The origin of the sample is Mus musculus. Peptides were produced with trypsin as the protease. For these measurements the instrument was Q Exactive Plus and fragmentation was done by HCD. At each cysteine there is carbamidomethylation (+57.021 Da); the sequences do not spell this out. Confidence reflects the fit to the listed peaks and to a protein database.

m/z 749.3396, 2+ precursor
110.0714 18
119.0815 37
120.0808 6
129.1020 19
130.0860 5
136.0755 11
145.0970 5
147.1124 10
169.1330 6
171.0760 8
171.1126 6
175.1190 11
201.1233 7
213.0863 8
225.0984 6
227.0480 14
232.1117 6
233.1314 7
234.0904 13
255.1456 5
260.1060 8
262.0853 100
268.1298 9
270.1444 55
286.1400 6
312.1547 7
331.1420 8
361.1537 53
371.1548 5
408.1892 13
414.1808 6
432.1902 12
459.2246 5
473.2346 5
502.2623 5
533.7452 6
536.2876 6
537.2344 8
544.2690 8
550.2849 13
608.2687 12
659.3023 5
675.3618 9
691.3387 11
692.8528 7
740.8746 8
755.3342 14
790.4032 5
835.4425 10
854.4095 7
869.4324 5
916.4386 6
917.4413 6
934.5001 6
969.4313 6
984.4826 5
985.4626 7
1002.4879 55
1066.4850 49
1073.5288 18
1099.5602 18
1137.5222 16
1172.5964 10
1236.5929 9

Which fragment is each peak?
147.1124 y1 +K, 408.1892 y3 +NM[+15.9949], 537.2344 y4 +E, 608.2687 y5 +A, 755.3342 y6 +F, 854.4095 y7 +V, 969.4313 y8 +D, 1066.4850 y9 +P, 533.7452 y9++, 1137.5222 y10 +A, 1236.5929 y11 +V, 262.0853 b2 +TC, 361.1537 b3 +V, 432.1902 b4 +A, 129.1020 y1-H2O, 130.0860 y1-NH3, 473.2346 y4-CH4SO, 544.2690 y5-CH4SO, 691.3387 y6-CH4SO, 790.4032 y7-CH4SO, 1002.4879 y9-CH4SO, 1073.5288 y10-CH4SO, 1172.5964 y11-CH4SO, 414.1808 b4-H2O, 234.0904 a2, 171.1126 VA internal, 213.0863 PD internal, 232.1117 CV-CO internal, 260.1060 CV internal, 312.1547 PDV internal, 331.1420 CVA internal, 459.2246 PDVF internal, 659.3023 PDVFAE internal, 120.0808 Imm-F

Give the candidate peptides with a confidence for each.
TCVAPDVFAENM[+15.9949]K
Posterior probability: 0.99
Other candidates: -

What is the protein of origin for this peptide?
Hydroxymethylglutaryl-CoA synthase, cytoplasmic (Hmgcs1, Q8JZK9), residues 416 to 428.

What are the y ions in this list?
y1, y3, y4, y5, y6, y7, y8, y9, y10 and y11.

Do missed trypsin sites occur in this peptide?
No, none.